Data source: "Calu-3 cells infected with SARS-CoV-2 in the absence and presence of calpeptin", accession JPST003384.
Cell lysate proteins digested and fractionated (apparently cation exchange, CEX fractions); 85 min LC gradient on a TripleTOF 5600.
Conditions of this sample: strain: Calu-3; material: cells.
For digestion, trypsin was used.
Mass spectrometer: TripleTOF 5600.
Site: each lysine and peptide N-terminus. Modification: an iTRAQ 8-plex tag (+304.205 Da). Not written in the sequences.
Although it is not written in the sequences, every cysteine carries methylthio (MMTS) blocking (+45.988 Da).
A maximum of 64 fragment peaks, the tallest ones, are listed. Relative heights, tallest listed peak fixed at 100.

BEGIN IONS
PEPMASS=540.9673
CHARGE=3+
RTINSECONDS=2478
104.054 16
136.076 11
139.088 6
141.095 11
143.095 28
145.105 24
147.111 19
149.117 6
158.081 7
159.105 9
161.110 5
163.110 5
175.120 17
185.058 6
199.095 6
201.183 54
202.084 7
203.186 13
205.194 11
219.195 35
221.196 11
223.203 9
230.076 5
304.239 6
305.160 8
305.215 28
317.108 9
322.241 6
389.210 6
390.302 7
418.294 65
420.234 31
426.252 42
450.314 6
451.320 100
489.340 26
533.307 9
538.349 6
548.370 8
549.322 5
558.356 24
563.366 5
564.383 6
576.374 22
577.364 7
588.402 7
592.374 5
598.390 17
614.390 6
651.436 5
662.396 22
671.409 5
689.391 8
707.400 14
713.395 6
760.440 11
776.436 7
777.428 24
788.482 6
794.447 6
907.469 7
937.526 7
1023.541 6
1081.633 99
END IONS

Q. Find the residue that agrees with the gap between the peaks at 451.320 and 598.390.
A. The residue matching the gap of 147.070 is phenylalanine (F), residue mass 147.068.

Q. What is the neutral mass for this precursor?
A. 1619.880 Da, calculated as (m/z − 1.00728) × 3.

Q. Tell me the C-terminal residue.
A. K, lysine.

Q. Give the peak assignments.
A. 451.320 y1 | 598.390 y2 | 418.294 b1 | 489.340 b2 | 576.374 b3 | 707.400 b4 | 794.447 b5 | 558.356 b3-H2O | 689.391 b4-H2O | 776.436 b5-H2O | 390.302 a1 | 548.370 a3 | 317.108 SND internal | 104.054 immonium M | 305.215 intact tag

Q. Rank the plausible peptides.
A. LASMSNDFK [0.99]

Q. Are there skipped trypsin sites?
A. No missed cleavages.

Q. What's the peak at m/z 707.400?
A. The peak at m/z 707.400 comes from b4, that is, the first 4 residues (LASM), charge 1+.